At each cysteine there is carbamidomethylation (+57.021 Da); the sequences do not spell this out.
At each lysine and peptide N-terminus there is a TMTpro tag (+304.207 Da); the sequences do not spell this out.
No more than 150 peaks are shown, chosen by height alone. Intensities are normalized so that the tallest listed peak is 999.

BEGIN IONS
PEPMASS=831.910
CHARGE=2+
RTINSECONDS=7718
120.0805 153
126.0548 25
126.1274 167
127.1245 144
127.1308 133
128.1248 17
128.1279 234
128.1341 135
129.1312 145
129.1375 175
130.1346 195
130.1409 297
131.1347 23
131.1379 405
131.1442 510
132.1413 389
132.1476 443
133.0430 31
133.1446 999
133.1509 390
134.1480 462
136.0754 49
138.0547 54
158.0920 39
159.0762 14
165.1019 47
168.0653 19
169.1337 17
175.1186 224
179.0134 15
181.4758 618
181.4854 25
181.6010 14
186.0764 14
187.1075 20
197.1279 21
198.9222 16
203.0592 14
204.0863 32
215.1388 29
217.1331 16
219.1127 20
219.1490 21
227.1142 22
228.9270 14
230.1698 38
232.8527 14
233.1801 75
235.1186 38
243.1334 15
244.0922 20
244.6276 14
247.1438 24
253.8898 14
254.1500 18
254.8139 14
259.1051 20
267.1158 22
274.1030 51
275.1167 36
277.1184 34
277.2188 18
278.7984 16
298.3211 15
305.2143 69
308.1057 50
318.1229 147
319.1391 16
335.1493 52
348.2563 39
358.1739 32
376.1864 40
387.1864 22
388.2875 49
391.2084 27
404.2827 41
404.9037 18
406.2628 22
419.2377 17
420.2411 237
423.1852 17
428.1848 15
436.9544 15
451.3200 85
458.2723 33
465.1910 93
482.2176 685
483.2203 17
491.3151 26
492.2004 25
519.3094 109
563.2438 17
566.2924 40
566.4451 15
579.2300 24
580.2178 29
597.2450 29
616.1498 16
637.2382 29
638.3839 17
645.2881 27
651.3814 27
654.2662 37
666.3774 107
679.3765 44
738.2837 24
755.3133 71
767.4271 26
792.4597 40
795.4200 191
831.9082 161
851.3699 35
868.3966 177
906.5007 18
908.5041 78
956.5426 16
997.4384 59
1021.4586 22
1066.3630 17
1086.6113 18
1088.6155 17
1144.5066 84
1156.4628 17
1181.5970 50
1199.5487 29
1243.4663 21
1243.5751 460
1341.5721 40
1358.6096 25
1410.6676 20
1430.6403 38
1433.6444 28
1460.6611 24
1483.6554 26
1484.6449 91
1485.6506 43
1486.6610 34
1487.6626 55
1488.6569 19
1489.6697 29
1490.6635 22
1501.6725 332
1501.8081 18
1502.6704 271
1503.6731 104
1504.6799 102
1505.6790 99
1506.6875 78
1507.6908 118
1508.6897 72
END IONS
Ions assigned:
133.1446,reporter
482.2176,y3
131.1442,reporter
134.1480,reporter
1243.5751,y10
132.1476,reporter
131.1379,reporter
133.1509,reporter
132.1413,reporter
130.1409,reporter
420.2411,b1
128.1279,reporter
175.1186,y1
130.1346,reporter
795.4200,b4
868.3966,y7
129.1375,reporter
126.1274,reporter
831.9082,prec++
120.0805,Imm-F
318.1229,y2-NH3
129.1312,reporter
127.1245,reporter
128.1341,reporter
127.1308,reporter
519.3094,b2
666.3774,b3
465.1910,y3-NH3
1144.5066,y9
908.5041,b5
755.3133,y6
305.2143,whole tag
997.4384,y8
335.1493,y2
274.1030,int(TGD)
308.1057,int(FC)
1181.5970,b8
376.1864,int(VFE)
158.0920,y1-NH3
654.2662,y5
851.3699,y7-NH3
277.1184,int(FE)
358.1739,int(VFE-H2O)
133.0430,Imm-C(cam)
637.2382,y5-NH3
597.2450,y4
215.1388,int(LT)
580.2178,y4-NH3
767.4271,a4
491.3151,a2
738.2837,y6-NH3
247.1438,int(VF)
579.2300,y4-H2O
131.1347,reporter
387.1864,int(LTGD)
197.1279,int(LT-H2O)
219.1490,int(VF-CO)
259.1051,int(FE-H2O)
128.1248,reporter
638.3839,a3
483.2203,y3 iso1
243.1334,int(EL)
159.0762,int(TG)
Top candidate: DVFELTGDFCR
ID confidence: 0.99
PTMs: only the fixed ones | Formula: C67[13C]7H112N16[15N]2O23S | Calculated mass: 1661.8044 Da | Backbone bonds with an ion: 10 of 10 | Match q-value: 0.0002

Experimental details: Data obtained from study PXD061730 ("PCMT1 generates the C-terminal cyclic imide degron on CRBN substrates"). The study's record names Homo sapiens and Mus musculus. Digestion enzyme: trypsin. MS2 spectra: HCD, acquired on Orbitrap Eclipse.